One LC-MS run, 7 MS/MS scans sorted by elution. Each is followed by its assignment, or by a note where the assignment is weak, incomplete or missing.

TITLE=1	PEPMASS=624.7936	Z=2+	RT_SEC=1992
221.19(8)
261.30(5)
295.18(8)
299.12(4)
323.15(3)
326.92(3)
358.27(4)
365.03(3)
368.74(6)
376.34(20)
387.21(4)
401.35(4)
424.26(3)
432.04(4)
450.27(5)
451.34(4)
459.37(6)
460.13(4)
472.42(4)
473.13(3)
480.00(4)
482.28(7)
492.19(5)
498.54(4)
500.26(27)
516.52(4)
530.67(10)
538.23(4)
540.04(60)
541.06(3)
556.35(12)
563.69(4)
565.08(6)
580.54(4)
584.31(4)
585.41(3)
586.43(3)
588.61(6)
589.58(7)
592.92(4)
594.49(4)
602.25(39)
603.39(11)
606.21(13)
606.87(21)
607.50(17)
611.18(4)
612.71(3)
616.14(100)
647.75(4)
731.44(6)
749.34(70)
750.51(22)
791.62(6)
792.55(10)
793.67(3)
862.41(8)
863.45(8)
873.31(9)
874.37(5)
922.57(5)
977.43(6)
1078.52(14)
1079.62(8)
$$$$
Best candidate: AVTDIEPM[+15.9949]N[+0.9840]GGK
Conf.: 95%
Could also be: n/a
Annotation: y3 = 261.30, y4-H2O = 358.27, y4 = 376.34, b4 = 387.21, b5-H2O = 482.28, b5 = 500.26, y10^2 = 540.04, prec-H2O^2 = 616.14, y7 = 749.34, y7+i = 750.51, y8 = 862.41, b8 = 873.31, b8+i = 874.37, y9 = 977.43, y10 = 1078.52, y10+i = 1079.62

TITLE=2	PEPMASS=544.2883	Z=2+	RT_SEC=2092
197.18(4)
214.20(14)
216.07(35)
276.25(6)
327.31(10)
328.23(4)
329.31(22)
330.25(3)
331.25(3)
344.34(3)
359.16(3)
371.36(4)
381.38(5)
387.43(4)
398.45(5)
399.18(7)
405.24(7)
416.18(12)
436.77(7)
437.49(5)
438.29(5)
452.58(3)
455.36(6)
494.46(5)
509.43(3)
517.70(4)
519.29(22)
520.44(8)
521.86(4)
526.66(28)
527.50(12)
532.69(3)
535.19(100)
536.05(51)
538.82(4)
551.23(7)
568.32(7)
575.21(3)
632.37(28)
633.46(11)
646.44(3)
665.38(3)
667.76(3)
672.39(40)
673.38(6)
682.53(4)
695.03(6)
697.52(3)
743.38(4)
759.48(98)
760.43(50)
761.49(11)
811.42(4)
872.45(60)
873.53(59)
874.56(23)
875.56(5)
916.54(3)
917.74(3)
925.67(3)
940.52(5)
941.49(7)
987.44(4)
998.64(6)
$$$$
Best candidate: VNLQLNEEK with an M+1 precursor
Conf.: 90%
Could also be: n/a
Annotation: b2-NH3 = 197.18, b2 = 214.20, y2 = 276.25, b3 = 327.31, y3 = 405.24, b4 = 455.36, y4 = 519.29, y4+i = 520.44, prec-H2O^2 = 535.19, b5 = 568.32, y5 = 632.37, y5+i = 633.46, b6-NH3 = 665.38, b6 = 682.53, y6-NH3 = 743.38, y6 = 760.43, y6+i = 761.49, b7 = 811.42, y7 = 873.53, y7+i = 874.56, b8 = 940.52

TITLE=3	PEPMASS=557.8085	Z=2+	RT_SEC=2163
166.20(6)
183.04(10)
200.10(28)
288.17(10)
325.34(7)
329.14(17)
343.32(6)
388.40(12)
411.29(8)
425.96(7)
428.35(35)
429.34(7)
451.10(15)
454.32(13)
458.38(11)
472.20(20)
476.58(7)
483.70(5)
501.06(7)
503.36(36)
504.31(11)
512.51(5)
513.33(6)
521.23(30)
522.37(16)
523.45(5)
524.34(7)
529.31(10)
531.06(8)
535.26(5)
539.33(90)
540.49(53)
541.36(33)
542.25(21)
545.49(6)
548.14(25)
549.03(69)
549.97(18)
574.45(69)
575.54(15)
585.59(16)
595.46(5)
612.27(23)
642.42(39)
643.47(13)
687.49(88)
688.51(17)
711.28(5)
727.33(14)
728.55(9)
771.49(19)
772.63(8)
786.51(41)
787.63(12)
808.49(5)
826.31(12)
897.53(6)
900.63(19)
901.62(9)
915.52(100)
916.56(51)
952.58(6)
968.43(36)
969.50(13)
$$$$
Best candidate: AQEVLAN[+0.9840]QIK
Conf.: 98%
Could also be: n/a
Annotation: b2-NH3 = 183.04, b2 = 200.10, b3 = 329.14, y3 = 388.40, b4-NH3 = 411.29, b4 = 428.35, b4+i = 429.34, y8^2 = 458.38, y4 = 503.36, y4+i = 504.31, b5-NH3 = 524.34, prec-H2O^2 = 549.03, y5 = 574.45, y5+i = 575.54, b6-NH3 = 595.46, b6 = 612.27, y6 = 687.49, y6+i = 688.51, b7 = 727.33, y7 = 786.51, y7+i = 787.63, y8-H2O = 897.53, y8 = 915.52, y8+i = 916.56, b9 = 968.43, b9+i = 969.50

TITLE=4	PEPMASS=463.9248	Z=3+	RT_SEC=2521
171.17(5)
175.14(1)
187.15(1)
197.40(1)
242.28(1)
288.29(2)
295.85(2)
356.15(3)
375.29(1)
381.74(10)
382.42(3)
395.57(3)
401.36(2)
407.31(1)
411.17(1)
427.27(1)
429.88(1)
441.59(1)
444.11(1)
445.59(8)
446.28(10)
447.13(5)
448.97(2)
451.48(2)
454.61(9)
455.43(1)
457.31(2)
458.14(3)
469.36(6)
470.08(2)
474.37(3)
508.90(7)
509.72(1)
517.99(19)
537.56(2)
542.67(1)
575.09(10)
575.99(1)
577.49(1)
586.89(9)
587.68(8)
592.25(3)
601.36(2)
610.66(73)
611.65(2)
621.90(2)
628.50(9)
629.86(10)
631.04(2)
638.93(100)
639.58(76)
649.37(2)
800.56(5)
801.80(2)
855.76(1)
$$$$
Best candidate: IGANPHGN[+0.9840]GGLLLR
Conf.: 95%
Could also be: n/a
Annotation: b2 = 171.17, y2 = 288.29, b4 = 356.15, b8^2 = 381.74, prec-H2O^3 = 458.14, y9^2 = 469.36, y10^2 = 517.99, y11^2 = 575.09, y12^2 = 610.66, y6 = 628.50, y13^2 = 638.93, y8 = 800.56

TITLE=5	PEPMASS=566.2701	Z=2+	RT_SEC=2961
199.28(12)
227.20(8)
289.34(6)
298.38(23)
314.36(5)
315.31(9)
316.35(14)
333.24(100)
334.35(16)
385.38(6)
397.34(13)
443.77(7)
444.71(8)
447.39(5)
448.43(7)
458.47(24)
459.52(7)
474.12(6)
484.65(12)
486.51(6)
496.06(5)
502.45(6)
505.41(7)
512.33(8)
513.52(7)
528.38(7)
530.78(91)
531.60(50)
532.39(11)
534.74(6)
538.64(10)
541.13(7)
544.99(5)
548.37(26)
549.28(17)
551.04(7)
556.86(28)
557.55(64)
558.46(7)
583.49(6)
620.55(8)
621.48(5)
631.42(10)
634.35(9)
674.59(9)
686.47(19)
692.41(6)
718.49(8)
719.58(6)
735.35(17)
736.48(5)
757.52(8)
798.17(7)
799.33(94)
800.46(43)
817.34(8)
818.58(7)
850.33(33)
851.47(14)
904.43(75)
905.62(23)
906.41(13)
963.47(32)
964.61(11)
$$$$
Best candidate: APLDN[+0.9840]ATDWK
Conf.: 98%
Could also be: n/a
Annotation: y2 = 333.24, b4 = 397.34, b5 = 512.33, y9^2 = 530.78, y4 = 549.28, prec-H2O^2 = 557.55, y6 = 735.35, y6+i = 736.48, b8 = 799.33, b8+i = 800.46, y7 = 850.33, y7+i = 851.47, y8 = 963.47, y8+i = 964.61

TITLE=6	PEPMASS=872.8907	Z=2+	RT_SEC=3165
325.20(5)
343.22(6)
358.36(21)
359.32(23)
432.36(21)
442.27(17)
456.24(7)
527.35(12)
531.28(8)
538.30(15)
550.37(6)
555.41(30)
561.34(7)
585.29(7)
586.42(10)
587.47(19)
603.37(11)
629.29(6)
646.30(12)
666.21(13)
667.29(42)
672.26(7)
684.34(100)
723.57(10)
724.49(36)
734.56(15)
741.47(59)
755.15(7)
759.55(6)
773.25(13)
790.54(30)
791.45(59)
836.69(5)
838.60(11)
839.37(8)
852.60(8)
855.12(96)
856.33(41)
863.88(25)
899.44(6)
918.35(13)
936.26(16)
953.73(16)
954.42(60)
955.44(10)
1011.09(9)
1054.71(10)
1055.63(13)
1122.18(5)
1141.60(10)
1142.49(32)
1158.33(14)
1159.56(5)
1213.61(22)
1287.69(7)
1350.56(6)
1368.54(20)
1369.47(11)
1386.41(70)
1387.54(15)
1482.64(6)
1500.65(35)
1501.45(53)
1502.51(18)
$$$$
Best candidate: MAEEAASTYGFEVN[+0.9840]PK
Conf.: 80%
Could also be: n/a
Annotation: y3 = 359.32, b6-H2O = 585.29, y5 = 587.47, b6 = 603.37, b7-H2O = 672.26, y6 = 734.56, b8-H2O = 773.25, y7 or b8 = 791.45, prec-H2O^2 = 863.88, b9-H2O = 936.26, y8 or b9 = 954.42, y9 = 1055.63, y10 = 1142.49, b11 = 1158.33, y11 = 1213.61, b12 = 1287.69, b13-H2O = 1368.54, b13-H2O+i = 1369.47, b13 = 1386.41, b13+i = 1387.54, b14 = 1501.45, b14+i = 1502.51

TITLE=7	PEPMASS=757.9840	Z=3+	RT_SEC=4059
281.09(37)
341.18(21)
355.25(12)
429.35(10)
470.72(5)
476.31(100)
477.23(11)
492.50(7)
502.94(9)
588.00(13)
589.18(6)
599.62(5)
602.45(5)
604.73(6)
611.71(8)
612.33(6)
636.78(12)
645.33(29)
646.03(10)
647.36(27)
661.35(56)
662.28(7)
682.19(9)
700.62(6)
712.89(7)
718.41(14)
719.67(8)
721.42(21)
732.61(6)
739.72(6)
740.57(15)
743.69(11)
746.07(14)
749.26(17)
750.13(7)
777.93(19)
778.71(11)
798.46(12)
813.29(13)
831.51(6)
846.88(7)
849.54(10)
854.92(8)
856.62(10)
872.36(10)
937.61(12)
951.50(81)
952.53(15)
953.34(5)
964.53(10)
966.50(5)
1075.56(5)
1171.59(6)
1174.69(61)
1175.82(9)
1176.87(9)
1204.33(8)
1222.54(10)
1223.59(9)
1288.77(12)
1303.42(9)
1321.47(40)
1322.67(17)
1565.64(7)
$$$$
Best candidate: ETGDDSILDEM[+15.9949]VPFDNDESK
Conf.: 90%
Could also be: n/a
Annotation: y8^2 = 476.31, y10^2 = 599.62, b11^2 = 611.71, b12^2 = 661.35, b7 = 718.41, y12^2 = 721.42, y13^2 = 777.93, b8 = 831.51, y8 = 951.50, y8+i = 952.53, b10 = 1075.56, b11 = 1222.54, b11+i = 1223.59, b12 = 1321.47, b14 = 1565.64

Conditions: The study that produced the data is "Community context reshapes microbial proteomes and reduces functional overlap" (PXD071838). Seven gut bacterial species were grown in YCFA medium with wheat straw fiber or fructose as single cultures, pairwise cultures and four-member consortia to test how community partners reshape each species' proteome. Cell pellets and culture supernatants were profiled by GeLC-MS/MS or fractionated shotgun proteomics. Pellets sonicated, supernatant proteins enriched with StrataClean beads; SDS-PAGE lanes cut and in-gel digested (pairwise pellets: S-Trap plus basic pH RP fractionation). C18 nanoLC 100 min gradient, CID on LTQ Orbitrap, Orbitrap Velos Pro or Orbitrap Elite. Digest: trypsin. The method of fragmentation was CID. MS2 resolution: low (0.5 m/z tolerance).